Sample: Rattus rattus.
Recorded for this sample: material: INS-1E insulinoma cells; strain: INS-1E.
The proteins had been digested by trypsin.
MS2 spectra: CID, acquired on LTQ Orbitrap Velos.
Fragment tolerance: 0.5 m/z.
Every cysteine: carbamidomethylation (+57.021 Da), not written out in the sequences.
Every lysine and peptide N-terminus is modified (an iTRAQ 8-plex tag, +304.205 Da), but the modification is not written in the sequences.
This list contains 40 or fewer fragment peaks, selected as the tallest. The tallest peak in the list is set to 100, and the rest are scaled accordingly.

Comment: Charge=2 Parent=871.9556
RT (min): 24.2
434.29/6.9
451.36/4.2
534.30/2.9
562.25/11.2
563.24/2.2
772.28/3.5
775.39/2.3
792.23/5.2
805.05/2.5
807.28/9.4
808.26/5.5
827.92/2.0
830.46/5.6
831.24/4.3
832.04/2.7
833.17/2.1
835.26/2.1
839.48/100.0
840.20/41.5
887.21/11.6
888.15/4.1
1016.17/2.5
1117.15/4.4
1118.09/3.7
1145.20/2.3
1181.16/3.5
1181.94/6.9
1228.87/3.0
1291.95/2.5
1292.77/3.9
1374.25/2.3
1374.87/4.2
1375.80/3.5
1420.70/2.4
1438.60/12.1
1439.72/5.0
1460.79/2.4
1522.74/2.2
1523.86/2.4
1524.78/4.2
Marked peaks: [(839.48, "y4-17"), (887.21, "b5"), (562.25, "b2"), (451.36, "y1"), (888.15, "b5 13C"), (772.28, "b4"), (534.30, "a2"), (563.24, "b2 13C")]
First choice: EQPLDEEM[+15.9949]K
Certainty: 0.99
Other contenders: none found
Modifications: oxidation on M8; Molecular formula: C60[13C]14H123N17[15N]2O26S; Mass error: -2.9 ppm; Share of listed intensity explained: 46%; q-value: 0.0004; Observed mass: 1741.897 Da